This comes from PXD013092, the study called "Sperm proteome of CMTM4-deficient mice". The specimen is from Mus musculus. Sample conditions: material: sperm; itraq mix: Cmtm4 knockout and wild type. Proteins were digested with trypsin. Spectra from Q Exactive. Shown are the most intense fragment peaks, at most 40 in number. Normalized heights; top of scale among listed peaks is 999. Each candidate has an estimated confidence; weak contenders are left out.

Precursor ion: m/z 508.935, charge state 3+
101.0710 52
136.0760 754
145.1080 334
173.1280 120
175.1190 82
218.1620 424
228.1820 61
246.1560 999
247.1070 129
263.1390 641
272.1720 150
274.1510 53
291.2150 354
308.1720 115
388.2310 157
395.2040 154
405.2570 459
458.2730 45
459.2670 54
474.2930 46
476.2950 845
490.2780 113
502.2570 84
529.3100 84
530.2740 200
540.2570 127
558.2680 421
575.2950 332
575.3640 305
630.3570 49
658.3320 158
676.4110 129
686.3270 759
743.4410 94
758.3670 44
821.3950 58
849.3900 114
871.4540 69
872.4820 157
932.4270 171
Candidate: [+144.1021]-YSYQYTVANK[+144.1021], probability 99%
Chemical formula: C65[13C]6H105N15[15N]2O20 | Calculated mass: 1523.7864 Da | Explained intensity: 60% | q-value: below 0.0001 | Protein's organism: Mus musculus | Neutral mass: 1523.783 Da
Fragment annotation: 476.2950 y3+, 686.3270 b4+, 136.0760 Imm-Y, 405.2570 y2+, 558.2680 b3+, 291.2150 y1+, 145.1080 whole tag, 575.3640 y4+, 530.2740 a3+, 932.4270 b6-H2O+, 658.3320 a4+, 388.2310 y2-NH3+, 395.2040 b2+, 676.4110 y5+, 540.2570 b3-H2O+, 308.1720 b1+, 849.3900 b5+, 821.3950 a5+, 459.2670 y3-NH3+, 101.0710 Imm-Q